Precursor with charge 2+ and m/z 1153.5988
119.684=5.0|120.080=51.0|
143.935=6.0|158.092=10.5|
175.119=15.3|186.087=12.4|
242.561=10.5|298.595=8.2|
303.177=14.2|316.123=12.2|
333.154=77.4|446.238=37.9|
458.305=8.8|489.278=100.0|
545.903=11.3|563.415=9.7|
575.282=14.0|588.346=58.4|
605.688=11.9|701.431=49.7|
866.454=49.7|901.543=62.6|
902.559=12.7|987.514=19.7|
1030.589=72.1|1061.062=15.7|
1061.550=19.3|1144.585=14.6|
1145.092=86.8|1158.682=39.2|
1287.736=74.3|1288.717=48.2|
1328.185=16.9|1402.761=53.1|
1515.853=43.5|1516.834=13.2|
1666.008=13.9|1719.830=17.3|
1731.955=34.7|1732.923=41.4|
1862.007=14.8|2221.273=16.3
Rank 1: NAFLESELDEKESLLVSVQR
Reliability: 0.99
Mods: none; Backbone bonds with an ion: 15 of 19; Protein match: Nuclear distribution protein nudE-like 1 (NDEL1, Q9GZM8); Protein positions: 150-169; Measured neutral mass: 2305.183 Da
Assigned peaks: 120.080 is imm F, 158.092 is a2, 175.119 is y1, 186.087 is b2, 303.177 is y2, 316.123 is b3-NH3, 333.154 is b3, 446.238 is b4, 489.278 is y4, 575.282 is b5, 588.346 is y5, 701.431 is y6, 866.454 is y15^2, 901.543 is y8, 987.514 is y17^2, 1030.589 is y9, 1061.062 is y18^2, 1144.585 is parent-H2O^2, 1145.092 is parent-NH3^2, 1158.682 is y10, 1287.736 is y11, 1402.761 is y12, 1515.853 is y13

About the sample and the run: Sample species: Homo sapiens. The protease used was trypsin. Spectra were acquired by HCD fragmentation.